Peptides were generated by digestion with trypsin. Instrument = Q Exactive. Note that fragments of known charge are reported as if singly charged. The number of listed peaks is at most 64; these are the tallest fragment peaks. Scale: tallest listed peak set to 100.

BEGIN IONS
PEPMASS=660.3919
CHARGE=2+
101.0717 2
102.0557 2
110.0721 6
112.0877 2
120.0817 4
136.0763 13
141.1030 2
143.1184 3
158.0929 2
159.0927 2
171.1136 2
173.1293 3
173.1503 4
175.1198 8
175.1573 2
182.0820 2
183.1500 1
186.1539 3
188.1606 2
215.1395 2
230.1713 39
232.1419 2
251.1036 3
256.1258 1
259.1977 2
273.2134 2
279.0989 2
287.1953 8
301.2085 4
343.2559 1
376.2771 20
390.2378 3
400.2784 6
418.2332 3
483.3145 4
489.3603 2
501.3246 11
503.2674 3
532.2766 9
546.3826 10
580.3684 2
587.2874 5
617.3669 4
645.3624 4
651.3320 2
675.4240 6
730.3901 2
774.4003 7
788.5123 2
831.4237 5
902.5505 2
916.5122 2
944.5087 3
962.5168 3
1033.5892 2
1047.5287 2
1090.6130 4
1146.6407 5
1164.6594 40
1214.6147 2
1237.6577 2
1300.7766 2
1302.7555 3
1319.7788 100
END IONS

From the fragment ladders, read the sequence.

The precursor's neutral mass is 1318.769 Da, given m/z 660.3919 and charge 2+.

y series, reading in from the C-terminus, initial value water plus a proton (19.018):
y1 376.2771: +357.2593 = K(+229.16)
y2 489.3603: +113.0832 = L/I
y3 546.3826: +57.0223 = G
y4 675.4240: +129.0414 = E
y5 788.5123: +113.0883 = L/I
y6 902.5505: +114.0382 = N
y7 1033.5892: +131.0387 = M
MH+ - last y ion: 286.19 = G with the terminal +229.16

b ions: N-terminus first, starting mass one proton (1.007):
b1 287.1953: +286.1880 = G with the terminal +229.16
b2 418.2332: +131.0379 = M
b3 532.2766: +114.0434 = N
b4 645.3624: +113.0858 = L/I
b5 774.4003: +129.0379 = E
b6 831.4237: +57.0234 = G
b7 944.5087: +113.0850 = L/I
MH+ less water exceeds the last b ion by 357.26, corresponding to K(+229.16)

The matching peptide is (+229.16)-GMNIEGLK(+229.16); 1318.768 Da is its calculated mass. Caveat: nothing in these steps tells L from I.

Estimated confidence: 99%
Peak identities: 1319.7788 -> parent+ | 230.1713 -> cleaved tag | 376.2771 -> y1+ | 546.3826 -> y3+ | 532.2766 -> b3+ | 287.1953 -> b1+ | 774.4003 -> b5+ | 675.4240 -> y4+ | 831.4237 -> b6+ | 645.3624 -> b4+ | 617.3669 -> a4+ | 944.5087 -> b7+ | 418.2332 -> b2+ | 390.2378 -> a2+ | 902.5505 -> y6+ | 916.5122 -> a7+ | 489.3603 -> y2+ | 259.1977 -> a1+ | 102.0557 -> imm E | 1033.5892 -> y7+ | 788.5123 -> y5+